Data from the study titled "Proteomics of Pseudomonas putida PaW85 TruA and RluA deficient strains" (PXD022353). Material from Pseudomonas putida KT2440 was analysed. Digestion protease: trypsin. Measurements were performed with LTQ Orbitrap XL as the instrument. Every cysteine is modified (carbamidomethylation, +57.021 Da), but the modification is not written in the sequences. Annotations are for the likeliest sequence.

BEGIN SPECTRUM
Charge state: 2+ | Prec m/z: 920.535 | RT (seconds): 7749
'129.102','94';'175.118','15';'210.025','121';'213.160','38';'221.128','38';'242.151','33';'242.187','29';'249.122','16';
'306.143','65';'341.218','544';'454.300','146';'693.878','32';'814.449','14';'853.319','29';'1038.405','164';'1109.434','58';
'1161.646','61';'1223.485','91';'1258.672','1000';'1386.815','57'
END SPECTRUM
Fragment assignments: [(175.12, "y1"), (213.16, "b2"), (242.15, "int QL"), (242.19, "int LK"), (341.22, "b3"), (454.30, "b4"), (693.88, "y15++"), (814.45, "y17++"), (1258.67, "y14")]
Call: LVQLKPSSGLVGSAGSALR
How sure: 0.90
Could also be: -
Modified residues: none
Bond coverage: 5 of 18
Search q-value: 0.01
Species: Pseudomonas putida
Neutral mass: 1839.055 Da
Residues whose order the peaks leave open: L1-V2, P6-L18